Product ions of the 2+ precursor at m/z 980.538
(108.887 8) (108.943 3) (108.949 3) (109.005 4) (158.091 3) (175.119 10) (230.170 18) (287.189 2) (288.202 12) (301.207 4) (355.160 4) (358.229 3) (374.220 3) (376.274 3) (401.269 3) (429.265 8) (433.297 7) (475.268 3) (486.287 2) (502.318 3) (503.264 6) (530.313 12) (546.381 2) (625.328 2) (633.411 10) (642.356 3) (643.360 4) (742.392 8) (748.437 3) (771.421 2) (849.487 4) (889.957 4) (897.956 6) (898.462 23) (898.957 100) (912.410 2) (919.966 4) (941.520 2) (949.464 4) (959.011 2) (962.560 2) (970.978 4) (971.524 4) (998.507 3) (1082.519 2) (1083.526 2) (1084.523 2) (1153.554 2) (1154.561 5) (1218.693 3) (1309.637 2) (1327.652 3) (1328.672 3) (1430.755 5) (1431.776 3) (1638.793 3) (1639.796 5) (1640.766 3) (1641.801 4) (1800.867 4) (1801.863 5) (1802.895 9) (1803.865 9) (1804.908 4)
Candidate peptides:
#1 (+229.16)-AGATPDQQLTDSLGK(+229.16) 99%
Mods: a TMT 6/10/11-plex tag on the N-terminus and a TMT 6/10/11-plex tag on K15
Molecular formula: C78[13C]8H144N20[15N]2O29
Intensity explained: 26%
Peak annotations:
  230.170 tag ion
  530.313 b4
  633.411 y4
  429.265 b3
  742.392 b6
  433.297 y2
  1430.755 y11
  301.207 b1
  971.524 parent-H2O++
  849.487 y6
  358.229 b2
  1218.693 y9
  502.318 a4
  998.507 b8
  376.274 y1
  401.269 a3
  748.437 y5
  962.560 y7
  546.381 y3

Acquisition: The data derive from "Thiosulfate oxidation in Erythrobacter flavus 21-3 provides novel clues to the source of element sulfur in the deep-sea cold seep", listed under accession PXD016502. The analysed material came from Qipengyuania flava. The study asks how the cold-seep bacterium Erythrobacter flavus 21-3, which lacks the Sox complex, oxidises thiosulfate and makes zero-valent sulfur. TMT proteomics compared cells grown in 2216E medium with or without 40 mM thiosulfate, harvested at 18 h and 36 h, in three biological replicates. Candidate genes were then tested with knockout mutants. Experimental condition: strain: 21-3; genome: CP032228; material: cells; genotype: wild type; medium: 2216E marine broth in artificial seawater. Enzyme: trypsin. Instrument: Q Exactive Plus (fragmentation by HCD).